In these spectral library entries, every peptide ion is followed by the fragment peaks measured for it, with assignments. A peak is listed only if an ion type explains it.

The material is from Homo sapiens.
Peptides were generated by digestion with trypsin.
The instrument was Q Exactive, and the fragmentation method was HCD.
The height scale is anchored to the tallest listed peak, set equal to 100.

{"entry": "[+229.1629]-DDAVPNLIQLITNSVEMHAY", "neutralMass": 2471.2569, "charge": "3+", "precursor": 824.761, "masses": [101.071,110.071,136.075,181.107,184.107,197.127,199.179,209.102,212.102,214.154,215.138,216.097,227.174,230.168,241.110,242.148,269.105,303.129,325.185,340.142,355.232,372.165,380.137,390.175,398.147,438.269,460.221,469.183,521.215,531.260,566.326,602.331,630.326,650.256,813.424,841.421,926.509,950.401,954.504,1051.447,1067.589,1164.534,1195.644], "heights": [7.8,20.7,3.7,2.4,4.0,3.4,3.7,11.2,32.9,6.0,3.3,2.4,2.6,6.1,1.9,10.2,8.7,2.7,13.3,3.9,4.3,2.0,2.4,18.1,5.5,2.9,10.9,2.0,5.6,24.6,3.7,11.6,100.0,4.9,3.0,53.3,5.4,2.4,27.8,5.0,8.9,2.5,2.3], "annotation": ["Q immonium","H immonium","Y immonium","int. HA-CO","int. PN-CO","int. VP","int. LI-CO","int. HA","int. PN","int. IQ-CO","int. IT","int. TN","int. LI","whole tag","int. MH-CO","int. IQ","int. MH","int. TNS","int. PNL","int. MHA","int. LIQ","y3-H2O","int. EMH-H2O","y3","int. EMH","int. PNLI","b2","int. EMHA","y4","b3","int. PNLIQ","a4","b4","y5","a6","b6","a7","y8","b7","y9","b8","y10","b9"]}
Certainty: 0.99

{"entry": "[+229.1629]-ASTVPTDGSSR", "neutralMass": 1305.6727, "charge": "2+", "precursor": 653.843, "masses": [112.087,158.092,175.118,199.107,230.169,245.124,262.150,273.211,296.123,301.206,314.132,332.156,349.182,360.243,371.156,388.193,388.238,389.176,406.203,458.187,461.291,471.275,489.285,504.203,521.231,560.359,570.343,588.354,644.836,701.319,702.302,719.329,786.454,818.399,901.481,919.446,958.498,1006.477], "heights": [7.0,12.7,23.5,2.3,34.6,11.1,4.4,9.9,2.8,14.5,6.1,2.6,1.4,2.9,3.4,7.6,14.4,5.5,100.0,3.7,8.7,7.6,42.9,3.6,3.2,14.0,7.9,48.4,8.9,1.5,10.7,26.1,2.5,5.9,18.2,4.9,2.7,11.0], "annotation": ["R-NH3 immonium","y1-NH3","y1","int. PT","whole tag","y2-NH3","y2","a1","int. PTD-H2O","b1","int. PTD","y3-NH3","y3","a2","int. PTDG","y4-H2O","b2","y4-NH3","y4","int. PTDGS","a3","b3-H2O","b3","y5-NH3","y5","a4","b4-H2O","b4","parent-H2O++","y7-H2O","y7-NH3","y7","b6","y8","b7","y9","b8","y10"]}
Certainty: 0.99